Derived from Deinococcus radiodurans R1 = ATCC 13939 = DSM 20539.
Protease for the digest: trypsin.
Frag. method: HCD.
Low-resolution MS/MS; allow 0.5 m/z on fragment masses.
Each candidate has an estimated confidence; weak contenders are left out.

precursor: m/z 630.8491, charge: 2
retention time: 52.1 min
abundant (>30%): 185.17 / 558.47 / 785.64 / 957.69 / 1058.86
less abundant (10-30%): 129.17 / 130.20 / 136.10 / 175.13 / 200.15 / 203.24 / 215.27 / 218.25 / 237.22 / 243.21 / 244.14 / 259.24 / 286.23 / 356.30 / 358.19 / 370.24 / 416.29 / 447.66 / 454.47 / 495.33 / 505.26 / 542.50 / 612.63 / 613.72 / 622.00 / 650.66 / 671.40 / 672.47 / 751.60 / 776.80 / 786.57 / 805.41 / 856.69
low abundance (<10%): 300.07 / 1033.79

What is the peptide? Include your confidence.
TTTTANIGAALAR
Match confidence: high, 99%

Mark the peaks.
175.13 -> y1 or a2, 185.17 -> b2-H2O, 203.24 -> b2, 286.23 -> b3-H2O, 558.47 -> y6, 622.00 -> p-H2O 2+, 671.40 -> y7, 785.64 -> y8, 786.57 -> y8 isotope, 856.69 -> y9, 957.69 -> y10, 1058.86 -> y11

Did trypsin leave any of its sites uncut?
None present.

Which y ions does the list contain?
y6, y7, y8, y9, y10 and y11.

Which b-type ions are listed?
b2.